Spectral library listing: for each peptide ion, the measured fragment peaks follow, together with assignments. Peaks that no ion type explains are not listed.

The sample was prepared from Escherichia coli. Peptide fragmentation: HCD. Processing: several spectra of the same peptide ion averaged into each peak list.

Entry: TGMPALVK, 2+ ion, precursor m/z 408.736
70.066 = 3325 P immonium,
72.081 = 1620 V immonium,
74.061 = 4758 a1,
84.081 = 837 K-NH3 immonium,
86.097 = 7944 L/I immonium,
104.053 = 10000 M immonium,
129.102 = 1642 y1-H2O,
130.086 = 998 y1-NH3,
131.081 = 1490 a2,
141.102 = 233 int. PA-CO,
147.113 = 2673 y1,
159.076 = 2598 b2,
169.097 = 1650 int. PA,
246.181 = 912 y2,
282.181 = 2922 int. PAL,
359.265 = 627 y3,
381.249 = 1106 int. PALV,
430.302 = 356 y4,
527.355 = 2181 y5
ID confidence: very strong, 99%